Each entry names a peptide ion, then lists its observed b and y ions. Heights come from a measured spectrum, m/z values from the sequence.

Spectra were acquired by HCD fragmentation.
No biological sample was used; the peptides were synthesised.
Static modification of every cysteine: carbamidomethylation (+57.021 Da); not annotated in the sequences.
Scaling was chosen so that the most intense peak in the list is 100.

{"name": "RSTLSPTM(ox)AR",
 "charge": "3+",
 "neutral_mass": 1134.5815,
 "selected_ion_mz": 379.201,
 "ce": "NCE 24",
 "MZ": [175.119,244.140,246.156,273.156,296.150,339.666,345.188,393.191,458.272,494.239,545.304,591.292,678.324],
 "h": [3.00,4.00,5.00,11.00,58.01,7.00,46.00,13.00,100.00,28.00,54.00,66.02,9.00],
 "assignment": ["y1","b2","y2","b5(2+)","y5(2+)","y6(2+)","b3","y3","b4","y4","b5","y5","y6"]}

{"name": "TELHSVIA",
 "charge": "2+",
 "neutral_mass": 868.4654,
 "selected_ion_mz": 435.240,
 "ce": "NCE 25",
 "MZ": [203.139,231.098,334.174,390.716,481.241,568.273,667.341,780.425],
 "h": [29.00,7.00,16.00,7.00,7.00,15.00,100.00,31.01],
 "assignment": ["y2","b2","b6(2+)","b7(2+)","b4","b5","b6","b7"]}

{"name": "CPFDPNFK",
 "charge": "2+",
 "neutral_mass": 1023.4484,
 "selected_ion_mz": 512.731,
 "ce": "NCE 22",
 "MZ": [147.113,258.091,294.181,384.190,405.159,408.224,432.716,505.277,520.186,620.304,731.282,767.372,864.425,878.350],
 "h": [8.00,12.00,5.00,4.00,10.00,2.00,35.01,100.00,54.00,18.01,4.00,31.01,10.00,5.00],
 "assignment": ["y1","b2","y2","y6(2+)","b3","y3","y7(2+)","y4","b4","y5","b6","y6","y7","b7"]}

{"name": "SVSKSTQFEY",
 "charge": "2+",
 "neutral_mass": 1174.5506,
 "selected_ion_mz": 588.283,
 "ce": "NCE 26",
 "MZ": [182.081,187.108,274.140,311.124,359.690,402.235,433.224,458.192,497.746,586.251,590.314,687.298,718.373,774.330,865.441,902.425,989.457,994.484],
 "h": [68.99,52.00,4.00,18.01,6.00,4.00,12.00,15.00,15.00,4.00,5.00,1.00,56.98,3.00,56.01,6.00,100.00,52.98],
 "assignment": ["y1","b2","b3","y2","b7(2+)","b4","b8(2+)","y3","b9(2+)","y4","b6","y5","b7","y6","b8","y7","y8","b9"]}

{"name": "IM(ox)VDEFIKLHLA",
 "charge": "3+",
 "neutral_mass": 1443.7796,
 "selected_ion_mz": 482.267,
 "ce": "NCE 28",
 "MZ": [203.139,261.127,291.192,340.198,421.268,485.790,543.303,581.377,592.837,621.831,666.355,694.461,751.333,841.529,1085.599],
 "h": [20.90,26.86,4.48,8.95,8.95,10.45,17.91,22.39,98.49,43.29,100.00,5.97,8.95,5.97,7.46],
 "assignment": ["y2","b2","y5(2+)","y3","y7(2+)","y8(2+)","y9(2+)","y5","y10(2+)","b10(2+)","y11(2+)","y6","b6","y7","y9"]}

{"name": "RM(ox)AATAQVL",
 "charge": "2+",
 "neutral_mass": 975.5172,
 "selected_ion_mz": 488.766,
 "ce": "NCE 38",
 "MZ": [132.102,223.613,231.170,274.136,304.144,309.655,375.181,446.218,547.266,618.303,746.361,845.430],
 "h": [24.67,2.60,25.98,6.49,2.60,5.19,7.79,15.59,62.35,74.02,100.00,2.60],
 "assignment": ["y1","b4(2+)","y2","b5(2+)","b2","b6(2+)","b3","b4","b5","b6","b7","b8"]}